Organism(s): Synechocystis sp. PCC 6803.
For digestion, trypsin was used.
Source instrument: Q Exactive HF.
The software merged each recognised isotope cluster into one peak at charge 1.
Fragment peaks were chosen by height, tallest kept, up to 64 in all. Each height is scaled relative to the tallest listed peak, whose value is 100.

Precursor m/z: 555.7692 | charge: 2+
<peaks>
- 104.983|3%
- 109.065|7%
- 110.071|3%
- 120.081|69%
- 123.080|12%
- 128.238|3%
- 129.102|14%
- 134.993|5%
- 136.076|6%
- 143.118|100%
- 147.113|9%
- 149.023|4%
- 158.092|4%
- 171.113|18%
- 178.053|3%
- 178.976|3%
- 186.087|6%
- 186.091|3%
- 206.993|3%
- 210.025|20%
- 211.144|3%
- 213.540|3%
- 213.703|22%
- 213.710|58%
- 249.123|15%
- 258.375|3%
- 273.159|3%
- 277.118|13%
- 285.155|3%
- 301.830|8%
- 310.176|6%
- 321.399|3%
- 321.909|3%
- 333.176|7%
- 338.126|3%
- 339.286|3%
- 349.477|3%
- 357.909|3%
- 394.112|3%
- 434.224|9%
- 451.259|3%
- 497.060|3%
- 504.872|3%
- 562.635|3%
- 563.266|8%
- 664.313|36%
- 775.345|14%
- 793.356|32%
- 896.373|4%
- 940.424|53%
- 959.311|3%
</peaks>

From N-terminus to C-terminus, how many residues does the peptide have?
10 residues in total.

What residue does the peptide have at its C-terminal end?
Lysine, written K.

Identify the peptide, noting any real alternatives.
GIFETETGEK
Posterior probability: 99%
Alternative assignments: -

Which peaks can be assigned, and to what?
120.08 is F immonium, 129.10 is y1-18, 143.12 is a2, 147.11 is y1, 171.11 is b2, 249.12 is int(FE-28), 277.12 is int(FE), 333.18 is y3, 434.22 is y4, 563.27 is y5, 664.31 is y6, 775.35 is y7-18, 793.36 is y7, 940.42 is y8

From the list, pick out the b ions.
b2.

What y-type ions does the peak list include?
y1, y3, y4, y5, y6, y7 and y8.

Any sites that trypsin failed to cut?
No missed cleavages.

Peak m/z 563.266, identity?
The signal at m/z 563.266 is annotated y5: the last 5 residues (ETGEK), charge 1+.